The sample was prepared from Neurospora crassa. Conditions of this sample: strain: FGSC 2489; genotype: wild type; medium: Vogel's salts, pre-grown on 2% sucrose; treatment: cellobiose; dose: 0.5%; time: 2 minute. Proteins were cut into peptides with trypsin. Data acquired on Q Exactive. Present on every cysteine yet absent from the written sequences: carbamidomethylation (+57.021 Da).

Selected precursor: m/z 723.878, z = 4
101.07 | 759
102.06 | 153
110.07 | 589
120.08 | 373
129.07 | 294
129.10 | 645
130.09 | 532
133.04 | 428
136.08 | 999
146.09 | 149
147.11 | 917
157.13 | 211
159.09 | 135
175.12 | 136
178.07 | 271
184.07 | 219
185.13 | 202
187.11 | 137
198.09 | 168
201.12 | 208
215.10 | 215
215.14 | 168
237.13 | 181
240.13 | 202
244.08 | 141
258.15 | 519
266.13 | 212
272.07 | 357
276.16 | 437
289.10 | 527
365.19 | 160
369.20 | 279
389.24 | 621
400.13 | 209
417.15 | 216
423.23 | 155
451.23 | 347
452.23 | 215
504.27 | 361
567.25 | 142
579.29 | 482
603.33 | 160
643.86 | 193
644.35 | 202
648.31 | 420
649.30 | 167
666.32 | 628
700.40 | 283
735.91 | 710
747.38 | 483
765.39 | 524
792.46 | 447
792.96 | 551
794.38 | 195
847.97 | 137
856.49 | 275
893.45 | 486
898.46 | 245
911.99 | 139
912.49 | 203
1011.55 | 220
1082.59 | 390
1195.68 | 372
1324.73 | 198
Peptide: VDVHQSVQCQQLALALRDEVVDLEK
Conf.: confident
Close rivals: none close
Mods: only the fixed ones
Formula: C123H206N36O42S
Intensity explained: 71%
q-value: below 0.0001
From protein: 5-methyltetrahydropteroyltriglutamate--homocysteine S-methyltransferase (met-8, Q1K5P6)
Residues: 576-600
Species: Neurospora crassa
Precursor neutral mass: 2891.483 Da
Order not fixed by the main ion series: V1-D2, V3-H4, C9-Q10, A15-V20
Peak labels: 147.11 [y1+ +K], 276.16 [y2+ +E], 389.24 [y3+ +L], 504.27 [y4+ +D], 603.33 [y5+ +V], 643.86 [y11++], 700.40 [y12++ +L], 735.91 [y13++ +A], 792.46 [y14++ +L], 856.49 [y15++ +Q], 215.10 [b2+ +VD], 451.23 [b4+ +VH], 579.29 [b5+ +Q], 666.32 [b6+ +S], 765.39 [b7+ +V], 893.45 [b8+ +Q], 129.10 [y1-H2O+], 130.09 [y1-NH3+], 258.15 [y2-H2O+], 847.97 [y15-NH3++], 911.99 [y16-NH3++], 648.31 [b6-H2O+], 747.38 [b7-H2O+], 187.11 [a2+], 423.23 [a4+], 157.13 [LA-CO internal], 185.13 [LA internal], 237.13 [VH internal], 266.13 [HQ internal], 289.10 [QC internal], 365.19 [VHQ internal], 417.15 [QCQ internal], 452.23 [VHQS internal], 101.07 [imm. Q], 102.06 [imm. E], 110.07 [imm. H], 133.04 [imm. C(cam)], 644.35 [y11++ 13C], 792.96 [y14++ 13C], 912.49 [y16-NH3++ 13C]